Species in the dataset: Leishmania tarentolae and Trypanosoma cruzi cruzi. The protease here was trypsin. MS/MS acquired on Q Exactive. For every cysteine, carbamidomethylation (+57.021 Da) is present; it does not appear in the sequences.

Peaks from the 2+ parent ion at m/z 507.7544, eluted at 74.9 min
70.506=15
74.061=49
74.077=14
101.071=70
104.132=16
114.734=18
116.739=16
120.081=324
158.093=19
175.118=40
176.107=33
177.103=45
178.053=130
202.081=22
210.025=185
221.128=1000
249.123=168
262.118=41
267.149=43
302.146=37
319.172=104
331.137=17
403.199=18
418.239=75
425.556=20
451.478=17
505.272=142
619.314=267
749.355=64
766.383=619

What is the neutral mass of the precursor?
Taking the proton mass 1.00728 off the m/z and then multiplying by 2 gives 1013.494 Da.

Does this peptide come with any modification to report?
No reportable modification.

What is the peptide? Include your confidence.
TFFNSVGSR
Estimated confidence: confident
Lower-ranked matches: none

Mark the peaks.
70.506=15 ?
74.061=49 a1
74.077=14 ?
101.071=70 ?
104.132=16 ?
114.734=18 ?
116.739=16 ?
120.081=324 immonium F
158.093=19 y1-NH3
175.118=40 y1
176.107=33 ?
177.103=45 ?
178.053=130 ?
202.081=22 int. NS
210.025=185 ?
221.128=1000 a2
249.123=168 b2
262.118=41 int. FN
267.149=43 ?
302.146=37 y3-NH3
319.172=104 y3
331.137=17 ?
403.199=18 ?
418.239=75 y4
425.556=20 ?
451.478=17 ?
505.272=142 y5
619.314=267 y6
749.355=64 y7-NH3
766.383=619 y7

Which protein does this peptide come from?
Uncharacterized protein (C3747_110g63, A0A2V2WDT7, Trypanosoma cruzi), residues 317 to 325; number of other genes with the same peptide: 2.

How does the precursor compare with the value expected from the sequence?
The deviation from the calculated m/z of 507.7538 is +1.2 ppm.

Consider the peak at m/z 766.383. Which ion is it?
That's y7 at m/z 766.383, in other words the last 7 residues (FNSVGSR), charge 1+.

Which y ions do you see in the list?
y1, y3, y4, y5, y6 and y7.